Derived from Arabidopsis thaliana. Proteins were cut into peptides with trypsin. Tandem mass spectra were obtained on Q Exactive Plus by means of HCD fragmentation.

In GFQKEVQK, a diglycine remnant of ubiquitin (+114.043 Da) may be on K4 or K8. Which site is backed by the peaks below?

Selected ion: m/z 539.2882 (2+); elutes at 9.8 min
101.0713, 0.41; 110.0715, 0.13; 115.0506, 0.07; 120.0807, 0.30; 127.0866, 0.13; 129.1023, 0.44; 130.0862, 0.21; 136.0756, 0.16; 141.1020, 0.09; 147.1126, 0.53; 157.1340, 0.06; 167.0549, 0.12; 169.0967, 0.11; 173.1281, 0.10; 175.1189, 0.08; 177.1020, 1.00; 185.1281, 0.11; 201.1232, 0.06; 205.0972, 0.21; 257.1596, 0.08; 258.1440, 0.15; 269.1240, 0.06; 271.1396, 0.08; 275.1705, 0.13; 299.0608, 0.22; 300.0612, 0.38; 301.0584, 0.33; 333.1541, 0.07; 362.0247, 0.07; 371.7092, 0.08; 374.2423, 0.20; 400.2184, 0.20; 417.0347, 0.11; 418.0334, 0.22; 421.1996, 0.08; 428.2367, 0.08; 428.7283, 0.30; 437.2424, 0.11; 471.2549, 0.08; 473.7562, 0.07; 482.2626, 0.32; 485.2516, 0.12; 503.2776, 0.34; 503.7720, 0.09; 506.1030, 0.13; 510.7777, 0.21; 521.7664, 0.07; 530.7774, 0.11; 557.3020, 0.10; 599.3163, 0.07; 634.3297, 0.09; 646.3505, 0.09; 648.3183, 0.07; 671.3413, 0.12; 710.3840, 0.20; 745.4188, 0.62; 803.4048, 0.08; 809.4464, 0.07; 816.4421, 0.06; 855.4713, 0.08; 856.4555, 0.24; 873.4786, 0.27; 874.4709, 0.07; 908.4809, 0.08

The signal assigned to y1 at 147.1126, y3 at 374.2423 and y4 at 503.2776 is compatible with K4 and not with K8. The modified site is K4, giving GFQK[+114.0429]EVQK.

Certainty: 99%
Matched peaks: y1 at 147.1126 | y2 at 275.1705 | y3 at 374.2423 | y4 at 503.2776 | y5 at 745.4188 | y6 at 873.4786 | y6^2+ at 437.2424 | y7^2+ at 510.7777 | b2 at 205.0972 | b3 at 333.1541 | b6 at 803.4048 | y1-H2O at 129.1023 | y1-NH3 at 130.0862 | y2-H2O at 257.1596 | y2-NH3 at 258.1440 | y6-H2O at 855.4713 | y6-NH3 at 856.4555 | y6-H2O^2+ at 428.2367 | y6-NH3^2+ at 428.7283 | a2 at 177.1020 | parent-NH3^2+ at 530.7774 | internal-K[+114.0429]EV at 471.2549 | internal-QK[+114.0429]EV at 599.3163 | imm(Q) at 101.0713 | imm(F) at 120.0807